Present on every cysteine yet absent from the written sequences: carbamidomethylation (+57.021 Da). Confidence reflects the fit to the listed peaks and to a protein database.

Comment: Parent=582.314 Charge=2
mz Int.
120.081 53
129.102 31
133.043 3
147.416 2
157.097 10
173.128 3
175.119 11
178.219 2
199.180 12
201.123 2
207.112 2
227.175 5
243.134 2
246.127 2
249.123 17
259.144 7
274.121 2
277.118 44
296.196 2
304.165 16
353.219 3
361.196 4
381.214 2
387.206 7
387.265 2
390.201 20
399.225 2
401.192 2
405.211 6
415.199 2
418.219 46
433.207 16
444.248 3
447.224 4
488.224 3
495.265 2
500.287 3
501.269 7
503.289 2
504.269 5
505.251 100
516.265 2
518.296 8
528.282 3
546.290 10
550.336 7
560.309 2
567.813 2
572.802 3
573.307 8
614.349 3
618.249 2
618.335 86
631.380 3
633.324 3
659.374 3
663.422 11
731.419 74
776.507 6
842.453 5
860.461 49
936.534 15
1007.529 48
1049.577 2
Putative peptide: GVFELLSGWR (confidence 99%)
Modified residues: none | Elemental formula: C55H82N14O14 | Intensity explained: 86% | Cleavages seen: 8 of 9
Marked peaks:
  175.119 y1
  361.196 y2
  418.219 y3
  505.251 y4
  618.335 y5
  731.419 y6
  860.461 y7
  1007.529 y8
  504.269 y8^2+
  157.097 b2
  304.165 b3
  433.207 b4
  546.290 b5
  659.374 b6
  401.192 y3-17
  488.224 y4-17
  842.453 y7-18
  495.265 y8-18^2+
  415.199 b4-18
  528.282 b5-18
  129.102 a2
  405.211 a4
  518.296 a5
  631.380 a6
  573.307 precursor-18^2+
  173.128 LS-28 internal
  199.180 LL-28 internal
  201.123 LS internal
  227.175 LL internal
  243.134 EL internal
  249.123 FE-28 internal
  277.118 FE internal
  390.201 FEL internal
  503.289 FELL internal
  120.081 immonium F

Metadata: Conditions of this sample: run type: standard; material: synthetic tryptic peptide pool. The measurements used Orbitrap Fusion ETD as the mass spectrometer and HCD for fragmentation. Sample: chemically synthesised peptides.